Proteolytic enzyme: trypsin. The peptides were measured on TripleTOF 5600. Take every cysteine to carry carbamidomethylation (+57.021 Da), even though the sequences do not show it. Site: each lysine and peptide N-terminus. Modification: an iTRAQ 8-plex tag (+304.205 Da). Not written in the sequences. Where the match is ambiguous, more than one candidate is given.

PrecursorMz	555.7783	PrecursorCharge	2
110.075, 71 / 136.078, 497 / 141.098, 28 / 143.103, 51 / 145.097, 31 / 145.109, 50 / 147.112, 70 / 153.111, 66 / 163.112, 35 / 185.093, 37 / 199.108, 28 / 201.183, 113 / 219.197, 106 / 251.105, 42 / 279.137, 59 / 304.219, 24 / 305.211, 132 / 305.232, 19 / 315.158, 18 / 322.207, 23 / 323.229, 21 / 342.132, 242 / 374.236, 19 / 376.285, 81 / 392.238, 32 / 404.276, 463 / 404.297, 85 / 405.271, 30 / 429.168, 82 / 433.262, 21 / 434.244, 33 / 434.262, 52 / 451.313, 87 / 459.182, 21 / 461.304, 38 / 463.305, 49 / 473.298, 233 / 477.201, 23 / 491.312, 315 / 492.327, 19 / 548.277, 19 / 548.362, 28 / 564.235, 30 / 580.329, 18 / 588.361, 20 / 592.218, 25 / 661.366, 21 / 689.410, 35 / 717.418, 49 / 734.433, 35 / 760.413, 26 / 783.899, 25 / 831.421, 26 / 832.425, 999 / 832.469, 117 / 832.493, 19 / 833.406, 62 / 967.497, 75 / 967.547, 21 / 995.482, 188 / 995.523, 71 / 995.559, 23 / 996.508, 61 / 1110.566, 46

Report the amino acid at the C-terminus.
It is proline (P).

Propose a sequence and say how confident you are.
VSPEDYP 95%

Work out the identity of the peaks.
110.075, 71 ? / 136.078, 497 imm. Y / 141.098, 28 ? / 143.103, 51 ? / 145.097, 31 ? / 145.109, 50 ? / 147.112, 70 ? / 153.111, 66 ? / 163.112, 35 ? / 185.093, 37 ? / 199.108, 28 ? / 201.183, 113 ? / 219.197, 106 ? / 251.105, 42 ? / 279.137, 59 y2 / 304.219, 24 ? / 305.211, 132 tag ion / 305.232, 19 ? / 315.158, 18 ? / 322.207, 23 ? / 323.229, 21 ? / 342.132, 242 ? / 374.236, 19 ? / 376.285, 81 a1 / 392.238, 32 ? / 404.276, 463 b1 / 404.297, 85 ? / 405.271, 30 ? / 429.168, 82 ? / 433.262, 21 ? / 434.244, 33 ? / 434.262, 52 ? / 451.313, 87 ? / 459.182, 21 ? / 461.304, 38 ? / 463.305, 49 a2 / 473.298, 233 b2-18 / 477.201, 23 ? / 491.312, 315 b2 / 492.327, 19 ? / 548.277, 19 ? / 548.362, 28 ? / 564.235, 30 ? / 580.329, 18 ? / 588.361, 20 b3 / 592.218, 25 ? / 661.366, 21 ? / 689.410, 35 a4 / 717.418, 49 b4 / 734.433, 35 ? / 760.413, 26 ? / 783.899, 25 ? / 831.421, 26 ? / 832.425, 999 b5 / 832.469, 117 ? / 832.493, 19 ? / 833.406, 62 ? / 967.497, 75 a6 / 967.547, 21 ? / 995.482, 188 b6 / 995.523, 71 ? / 995.559, 23 ? / 996.508, 61 ? / 1110.566, 46 ?

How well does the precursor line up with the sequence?
m/z (calc) = 555.7847; error = -11.4 ppm.

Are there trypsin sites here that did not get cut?
No, none.

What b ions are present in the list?
b1, b2, b3, b4, b5 and b6.